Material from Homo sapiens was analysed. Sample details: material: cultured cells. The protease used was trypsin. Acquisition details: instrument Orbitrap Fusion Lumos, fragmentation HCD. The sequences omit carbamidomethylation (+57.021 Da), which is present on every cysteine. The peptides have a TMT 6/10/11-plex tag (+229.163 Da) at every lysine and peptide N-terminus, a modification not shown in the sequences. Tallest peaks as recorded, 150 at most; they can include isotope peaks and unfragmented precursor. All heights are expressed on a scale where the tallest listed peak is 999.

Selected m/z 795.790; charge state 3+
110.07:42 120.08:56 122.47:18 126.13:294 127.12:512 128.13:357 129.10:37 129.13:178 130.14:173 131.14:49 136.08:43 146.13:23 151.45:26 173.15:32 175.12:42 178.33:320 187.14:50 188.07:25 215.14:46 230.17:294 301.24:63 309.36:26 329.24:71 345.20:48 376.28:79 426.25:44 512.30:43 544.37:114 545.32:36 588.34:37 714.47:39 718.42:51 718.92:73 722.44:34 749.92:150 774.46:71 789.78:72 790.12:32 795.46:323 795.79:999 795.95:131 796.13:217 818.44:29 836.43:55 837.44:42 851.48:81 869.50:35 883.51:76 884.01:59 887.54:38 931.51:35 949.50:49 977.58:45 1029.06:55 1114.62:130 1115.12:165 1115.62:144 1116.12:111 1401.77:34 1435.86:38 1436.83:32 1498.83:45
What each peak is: 175.12 y1+ +R, 545.32 y4+ +IWA, 588.34 y8++, 1401.77 y10+ +PE, 1498.83 y11+ +P, 749.92 y11++, 1029.06 y17++, 329.24 b1+ +V, 774.46 b6+, 887.54 b7+ +L, 977.58 b15++, 301.24 a1+, 789.78 parent-H2O+++, 795.79 parent+++, 230.17 tag ion, 126.13 reporter ion, 127.12 reporter ion, 128.13 reporter ion, 129.13 reporter ion, 130.14 reporter ion, 131.14 reporter ion, 790.12 parent-H2O+++ isotope, 796.13 parent+++ isotope
Potential peptides:
1. VLTSGSLPPEKSGEIWAR (highly likely)
Calculated mass: 2384.3469 Da
Explained intensity: 58%
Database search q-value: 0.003
From protein: Cleavage stimulation factor subunit 3 (CSTF3, Q12996)
Position in protein: 470-487
Order not fixed by the main ion series: L2-S6, P9-E10, K11-E14, W16-A17